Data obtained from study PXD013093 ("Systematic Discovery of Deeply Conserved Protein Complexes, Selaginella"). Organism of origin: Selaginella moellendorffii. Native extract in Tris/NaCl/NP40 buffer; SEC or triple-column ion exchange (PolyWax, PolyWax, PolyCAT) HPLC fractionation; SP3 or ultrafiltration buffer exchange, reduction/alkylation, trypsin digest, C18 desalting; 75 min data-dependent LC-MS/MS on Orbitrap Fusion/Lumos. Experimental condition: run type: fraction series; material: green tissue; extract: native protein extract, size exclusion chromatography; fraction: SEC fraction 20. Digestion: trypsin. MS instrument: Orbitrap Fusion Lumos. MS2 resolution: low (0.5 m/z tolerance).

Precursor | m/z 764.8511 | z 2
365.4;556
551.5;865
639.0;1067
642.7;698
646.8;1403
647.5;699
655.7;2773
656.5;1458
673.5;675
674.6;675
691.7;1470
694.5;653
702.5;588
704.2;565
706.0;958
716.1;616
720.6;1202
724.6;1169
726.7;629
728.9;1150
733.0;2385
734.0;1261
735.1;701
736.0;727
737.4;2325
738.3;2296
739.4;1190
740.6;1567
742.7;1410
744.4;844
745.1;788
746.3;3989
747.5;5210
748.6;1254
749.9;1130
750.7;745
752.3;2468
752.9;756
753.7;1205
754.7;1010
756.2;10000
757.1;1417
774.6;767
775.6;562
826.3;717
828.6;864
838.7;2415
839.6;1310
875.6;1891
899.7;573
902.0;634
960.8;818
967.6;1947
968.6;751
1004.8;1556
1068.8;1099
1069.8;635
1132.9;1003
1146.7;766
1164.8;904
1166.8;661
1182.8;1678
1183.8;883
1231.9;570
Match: FAQNTETGESVAM[+15.9949]K
Certainty: secure, 99%
Lower-ranked matches: none in contention
PTMs: oxidation on M13; Elemental formula: C63H101N17O25S; Calculated mass: 1527.6875 Da; Error: +0.1 ppm; Share of listed intensity explained: 35%; Bond coverage: 7 of 13; Observed mass: 1527.688 Da
Peak identities:
  365.4 y3
  551.5 y5
  673.5 b6-18
  674.6 b6-17
  691.7 b6 or y13^2
  720.6 y7-17
  737.4 y7
  756.2 p-18^2
  774.6 b7-18
  838.7 y8
  839.6 y8 13C
  967.6 y9
  968.6 y9 13C
  1068.8 y10
  1069.8 y10 13C
  1146.7 b11-18
  1164.8 b11
  1182.8 y11
  1183.8 y11 13C